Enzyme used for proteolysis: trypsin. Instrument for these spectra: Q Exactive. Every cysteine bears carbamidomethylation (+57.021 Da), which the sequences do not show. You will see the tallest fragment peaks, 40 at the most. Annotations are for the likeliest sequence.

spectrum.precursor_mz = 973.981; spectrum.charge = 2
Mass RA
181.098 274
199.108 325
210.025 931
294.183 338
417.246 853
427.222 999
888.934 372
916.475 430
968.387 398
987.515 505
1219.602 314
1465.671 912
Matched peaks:
| m/z | ion |
|---|---|
| 427.222 | PTID internal |
| 1465.671 | y14 |
| 417.246 | y4 |
| 987.515 | y10 |
| 916.475 | y9 |
| 888.934 | y17^2+ |
| 199.108 | PT internal |
| 1219.602 | y12 |
| 181.098 | PT-18 internal |
Best hit: VAPTIDMTMAGDDLVAQAK (high)
Elemental formula: C82H139N21O29S2 | Monoisotopic mass: 1945.9489 Da | Matched intensity: 75% | Bond coverage: 6 of 18 | Order not shown by the fragments: V1-A2, P3-I5, D6-M7, T8-M9, G11-V15, A16-K19